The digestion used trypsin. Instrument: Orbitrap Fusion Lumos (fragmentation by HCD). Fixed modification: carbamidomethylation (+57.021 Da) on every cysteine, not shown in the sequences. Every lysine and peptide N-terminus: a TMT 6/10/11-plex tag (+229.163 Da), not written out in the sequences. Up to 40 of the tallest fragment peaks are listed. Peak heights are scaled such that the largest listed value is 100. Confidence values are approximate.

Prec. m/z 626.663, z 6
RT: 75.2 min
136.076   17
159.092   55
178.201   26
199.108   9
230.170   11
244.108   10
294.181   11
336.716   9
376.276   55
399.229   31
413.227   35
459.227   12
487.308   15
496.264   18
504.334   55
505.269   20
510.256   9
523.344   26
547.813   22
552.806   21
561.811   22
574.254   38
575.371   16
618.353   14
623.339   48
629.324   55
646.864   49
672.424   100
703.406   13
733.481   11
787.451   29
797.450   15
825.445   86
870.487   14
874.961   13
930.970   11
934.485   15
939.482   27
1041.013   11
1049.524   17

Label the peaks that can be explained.
136.076 immonium Y
159.092 immonium W
199.108 internal PT
230.170 whole tag
244.108 internal GW
294.181 internal PVP
336.716 y4++
376.276 y1
413.227 b5++
459.227 internal PTIM(+15.99)
487.308 y2-NH3
496.264 b7-H2O++
504.334 y2
505.269 b7++
552.806 b8-H2O++
561.811 b8++
574.254 internal PTIM(+15.99)D
575.371 y3
618.353 b9++
623.339 y9++
629.324 b3
646.864 b10++
672.424 y4
703.406 b11++
787.451 y5
797.450 a5
825.445 b5
870.487 y6-CH4SO
874.961 b14++
930.970 b15-NH3++
934.485 y6
939.482 b15++
1041.013 b17-NH3++
1049.524 b17++

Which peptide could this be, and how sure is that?
1. DFHPVPSIIGINNDEYGWILPTIM(+15.99)DPAQK	99%

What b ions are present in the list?
b3, b5, b7, b8, b9, b10, b11, b14, b15 and b17.

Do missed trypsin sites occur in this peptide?
Zero missed sites.

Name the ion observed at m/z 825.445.
It is b5 at m/z 825.445: the first 5 residues (DFHPV), charge 1+.

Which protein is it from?
Pyrethroid hydrolase Ces2e (Ces2e, Q8BK48), residues 331 to 359.